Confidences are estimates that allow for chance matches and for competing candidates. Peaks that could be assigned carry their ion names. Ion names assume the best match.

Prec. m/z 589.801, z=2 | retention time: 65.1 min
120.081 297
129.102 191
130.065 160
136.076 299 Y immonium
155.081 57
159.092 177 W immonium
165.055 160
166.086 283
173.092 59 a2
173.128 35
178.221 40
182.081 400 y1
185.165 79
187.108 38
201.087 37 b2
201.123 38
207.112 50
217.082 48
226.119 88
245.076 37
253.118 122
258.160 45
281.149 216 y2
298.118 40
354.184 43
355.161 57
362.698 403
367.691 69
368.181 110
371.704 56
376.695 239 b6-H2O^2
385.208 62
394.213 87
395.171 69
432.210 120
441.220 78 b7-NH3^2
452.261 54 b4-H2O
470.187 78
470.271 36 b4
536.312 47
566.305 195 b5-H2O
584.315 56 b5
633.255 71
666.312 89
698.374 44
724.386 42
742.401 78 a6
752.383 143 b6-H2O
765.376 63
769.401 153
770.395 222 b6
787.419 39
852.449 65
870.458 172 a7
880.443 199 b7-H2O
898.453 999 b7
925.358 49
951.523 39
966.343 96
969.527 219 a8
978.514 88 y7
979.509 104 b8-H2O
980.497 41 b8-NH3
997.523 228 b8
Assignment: EALRNWQVY, 99%
Monoisotopic mass: 1177.5880 Da; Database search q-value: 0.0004; Species: Homo sapiens; Observed mass: 1177.587 Da; Stretches of unproven order: E1-A2, L3-R4

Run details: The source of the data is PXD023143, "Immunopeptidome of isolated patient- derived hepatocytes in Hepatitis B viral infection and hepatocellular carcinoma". The sample was sourced from Homo sapiens. Sample conditions: extract: HLA-I bound peptides (immunoprecipitation). Enzyme: none (no digestion step). Tandem mass spectra were obtained on Orbitrap Fusion Lumos by means of HCD fragmentation.